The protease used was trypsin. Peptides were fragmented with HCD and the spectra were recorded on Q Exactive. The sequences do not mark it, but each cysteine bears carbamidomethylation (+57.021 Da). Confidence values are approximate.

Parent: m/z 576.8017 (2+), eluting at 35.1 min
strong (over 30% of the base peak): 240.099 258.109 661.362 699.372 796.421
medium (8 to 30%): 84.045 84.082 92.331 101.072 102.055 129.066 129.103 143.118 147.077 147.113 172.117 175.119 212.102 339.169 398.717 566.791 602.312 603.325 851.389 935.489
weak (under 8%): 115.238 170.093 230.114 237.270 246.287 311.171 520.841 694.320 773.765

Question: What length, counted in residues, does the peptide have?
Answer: The peptide has 11 residues.

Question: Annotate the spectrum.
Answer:
147.113: y1 +K
602.312: y6
699.372: y7 +P
796.421: y8 +P
398.717: y8^2
258.109: b2 +EQ
129.103: y1-H2O
240.099: b2-H2O
339.169: b3-H2O
102.055: a1
230.114: a2
84.045: immonium E-H2O
84.082: immonium K-NH3
101.072: immonium Q

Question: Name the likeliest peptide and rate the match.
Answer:
  EQVPPPAAESK [confident]

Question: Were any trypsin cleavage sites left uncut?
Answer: No, none.

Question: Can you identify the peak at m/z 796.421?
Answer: The peak at m/z 796.421 is the ion y8, which here means the last 8 residues (PPPAAESK), charge 1+.

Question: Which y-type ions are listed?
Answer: y1, y6, y7 and y8.